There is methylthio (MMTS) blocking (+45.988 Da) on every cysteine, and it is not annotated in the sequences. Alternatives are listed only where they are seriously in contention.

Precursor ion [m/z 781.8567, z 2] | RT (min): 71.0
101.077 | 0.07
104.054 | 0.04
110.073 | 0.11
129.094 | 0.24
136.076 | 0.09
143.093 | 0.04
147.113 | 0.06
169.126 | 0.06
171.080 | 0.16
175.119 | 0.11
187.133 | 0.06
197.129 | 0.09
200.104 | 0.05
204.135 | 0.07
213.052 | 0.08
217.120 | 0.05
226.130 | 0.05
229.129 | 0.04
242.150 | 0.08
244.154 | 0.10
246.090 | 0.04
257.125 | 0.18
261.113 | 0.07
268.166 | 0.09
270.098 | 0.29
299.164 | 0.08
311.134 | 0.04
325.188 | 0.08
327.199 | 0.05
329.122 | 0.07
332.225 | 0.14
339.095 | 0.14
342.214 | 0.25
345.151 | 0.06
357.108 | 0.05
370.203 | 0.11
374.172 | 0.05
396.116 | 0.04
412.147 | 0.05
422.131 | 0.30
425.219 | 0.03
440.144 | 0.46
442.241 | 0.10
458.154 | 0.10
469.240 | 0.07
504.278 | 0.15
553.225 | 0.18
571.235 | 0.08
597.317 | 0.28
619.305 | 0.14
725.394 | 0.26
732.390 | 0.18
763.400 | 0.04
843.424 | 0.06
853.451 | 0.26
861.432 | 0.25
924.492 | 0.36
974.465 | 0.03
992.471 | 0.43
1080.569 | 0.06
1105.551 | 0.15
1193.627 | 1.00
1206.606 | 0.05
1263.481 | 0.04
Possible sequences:
- DN[Ammonia-loss]GSTLMEIDGDKGK, probability 70%
Peak labels:
Imm-M: 104.054
y1: 147.113
y2: 204.135
b2: 213.052
y3: 332.225
b4-H2O: 339.095
b4: 357.108
internal-LME: 374.172
b5-H2O: 440.144
b5: 458.154
y5: 504.278
b6-H2O: 553.225
b6: 571.235
y6: 619.305
y7: 732.390
y8-H2O: 843.424
y8: 861.432
y9-H2O: 974.465
y9: 992.471
y10: 1105.551
y11: 1206.606

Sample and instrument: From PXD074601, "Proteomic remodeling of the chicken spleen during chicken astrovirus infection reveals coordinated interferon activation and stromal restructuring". The sample is from Gallus gallus. Enzyme used for proteolysis: trypsin. The spectra were recorded on Q Exactive.